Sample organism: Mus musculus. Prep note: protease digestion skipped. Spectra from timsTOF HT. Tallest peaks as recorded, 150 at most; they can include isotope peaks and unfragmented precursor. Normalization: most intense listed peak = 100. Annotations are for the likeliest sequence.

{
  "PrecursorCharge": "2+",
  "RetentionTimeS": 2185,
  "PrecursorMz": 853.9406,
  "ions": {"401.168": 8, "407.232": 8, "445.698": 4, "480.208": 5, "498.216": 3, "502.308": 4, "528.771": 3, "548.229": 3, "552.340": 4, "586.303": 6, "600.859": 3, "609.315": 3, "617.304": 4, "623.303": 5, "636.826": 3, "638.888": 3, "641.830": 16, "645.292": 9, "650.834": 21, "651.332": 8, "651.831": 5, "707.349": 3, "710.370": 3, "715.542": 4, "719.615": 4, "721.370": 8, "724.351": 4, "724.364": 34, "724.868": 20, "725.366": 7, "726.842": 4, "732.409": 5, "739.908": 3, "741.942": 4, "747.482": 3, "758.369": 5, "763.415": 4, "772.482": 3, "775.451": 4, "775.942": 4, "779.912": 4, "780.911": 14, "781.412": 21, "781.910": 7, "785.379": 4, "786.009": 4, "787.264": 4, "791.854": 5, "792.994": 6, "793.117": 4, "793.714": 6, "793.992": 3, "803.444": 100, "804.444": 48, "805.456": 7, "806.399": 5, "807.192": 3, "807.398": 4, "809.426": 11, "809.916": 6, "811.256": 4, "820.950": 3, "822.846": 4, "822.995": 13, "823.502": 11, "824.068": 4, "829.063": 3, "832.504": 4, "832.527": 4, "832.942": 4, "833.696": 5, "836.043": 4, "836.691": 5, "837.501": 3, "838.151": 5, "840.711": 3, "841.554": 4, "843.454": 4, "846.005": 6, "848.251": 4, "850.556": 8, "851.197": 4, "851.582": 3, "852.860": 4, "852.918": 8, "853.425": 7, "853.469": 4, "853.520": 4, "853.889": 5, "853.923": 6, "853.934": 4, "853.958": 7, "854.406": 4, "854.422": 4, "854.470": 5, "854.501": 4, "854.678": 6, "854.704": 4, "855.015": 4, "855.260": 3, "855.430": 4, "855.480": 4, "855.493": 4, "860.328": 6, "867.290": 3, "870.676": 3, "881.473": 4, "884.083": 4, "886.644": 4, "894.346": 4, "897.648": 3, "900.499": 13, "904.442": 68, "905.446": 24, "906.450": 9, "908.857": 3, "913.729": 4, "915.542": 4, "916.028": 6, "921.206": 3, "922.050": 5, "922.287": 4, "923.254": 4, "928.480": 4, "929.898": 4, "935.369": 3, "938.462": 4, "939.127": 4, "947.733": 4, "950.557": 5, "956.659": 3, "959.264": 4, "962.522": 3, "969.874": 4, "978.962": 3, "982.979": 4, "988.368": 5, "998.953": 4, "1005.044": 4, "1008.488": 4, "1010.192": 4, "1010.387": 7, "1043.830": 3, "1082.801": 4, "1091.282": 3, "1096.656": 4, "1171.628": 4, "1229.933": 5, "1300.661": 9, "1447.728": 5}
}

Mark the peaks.
m/z 401.168: internal PSSE
m/z 407.232: y4
m/z 623.303: y6
m/z 641.830: b12-H2O 2+
m/z 645.292: internal PPSSEF
m/z 650.834: b12 2+
m/z 651.332: b12 2+ isotope
m/z 651.831: b12 2+ 2nd isotope
m/z 724.364: b13 2+
m/z 724.868: b13 2+ isotope
m/z 725.366: b13 2+ 2nd isotope
m/z 732.409: b6
m/z 775.451: a7
m/z 780.911: b14 2+
m/z 781.412: b14 2+ isotope
m/z 781.910: b14 2+ 2nd isotope
m/z 803.444: b7
m/z 804.444: b7 isotope
m/z 809.426: b15 2+
m/z 809.916: y15-NH3 2+
m/z 900.499: b8
m/z 904.442: y9
m/z 905.446: y9 isotope
m/z 906.450: y9 2nd isotope
m/z 1171.628: b11
m/z 1300.661: b12
m/z 1447.728: b13

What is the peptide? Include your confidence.
AEYLRVAPPSSEFIGA [0.99]

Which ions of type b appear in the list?
b6, b7, b8, b11, b12, b13, b14 and b15.

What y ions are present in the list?
y4, y6 and y9.

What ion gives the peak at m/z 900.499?
m/z 900.499: b8, the first 8 residues (AEYLRVAP), charge 1+.

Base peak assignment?
The peak at m/z 803.444 is the ion b7, which here means the first 7 residues (AEYLRVA), charge 1+.